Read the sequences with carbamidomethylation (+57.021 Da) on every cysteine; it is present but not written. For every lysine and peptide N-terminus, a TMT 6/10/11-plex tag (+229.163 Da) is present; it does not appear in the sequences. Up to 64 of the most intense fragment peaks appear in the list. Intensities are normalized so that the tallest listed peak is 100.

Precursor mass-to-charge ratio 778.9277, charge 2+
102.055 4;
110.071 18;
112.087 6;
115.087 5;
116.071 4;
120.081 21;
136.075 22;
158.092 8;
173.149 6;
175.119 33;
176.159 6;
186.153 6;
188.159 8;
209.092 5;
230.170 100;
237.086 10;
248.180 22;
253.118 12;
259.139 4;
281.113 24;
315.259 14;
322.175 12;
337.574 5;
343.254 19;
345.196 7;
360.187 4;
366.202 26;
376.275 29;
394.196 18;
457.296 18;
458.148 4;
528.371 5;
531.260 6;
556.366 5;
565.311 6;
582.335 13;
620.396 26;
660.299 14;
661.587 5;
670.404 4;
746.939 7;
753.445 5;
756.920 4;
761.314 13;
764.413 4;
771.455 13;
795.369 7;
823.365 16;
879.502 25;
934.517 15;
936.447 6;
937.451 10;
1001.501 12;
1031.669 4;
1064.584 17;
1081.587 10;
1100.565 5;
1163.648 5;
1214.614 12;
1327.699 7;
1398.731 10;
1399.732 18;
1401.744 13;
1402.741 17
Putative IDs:
  LNVGGTYFVTTR - 90%
Formula: C68[13C]4H114N17[15N]O20
Calculated mass: 1555.8561 Da
Precursor mass error: -9.8 ppm
Matched intensity: 41%
Cleavages seen: 8 of 11
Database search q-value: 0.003
Species: Mus musculus
Precursor neutral mass: 1555.841 Da
Identified fragments: 230.17 -> intact tag, 175.12 -> y1, 136.08 -> Imm-Y, 120.08 -> Imm-F, 343.25 -> b1, 457.30 -> b2, 934.52 -> b7, 315.26 -> a1, 771.46 -> b6, 1214.61 -> y11, 1001.50 -> y9, 1081.59 -> b8, 158.09 -> y1-17, 112.09 -> Imm-R-17, 556.37 -> b3, 528.37 -> a3, 753.45 -> b6-18, 1100.57 -> y10, 670.40 -> b5, 360.19 -> y3-17, 259.14 -> y2-17

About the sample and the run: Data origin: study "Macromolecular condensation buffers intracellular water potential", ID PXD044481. Taxon: Mus musculus. Sample conditions: material: primary lung fibroblasts; tmt channels: control, hypoosmotic, hyperosmotic, low temperature, high temperature (duplicates) mixed in one run. Peptides were produced with trypsin as the protease. How were the spectra acquired? On Q Exactive, using HCD.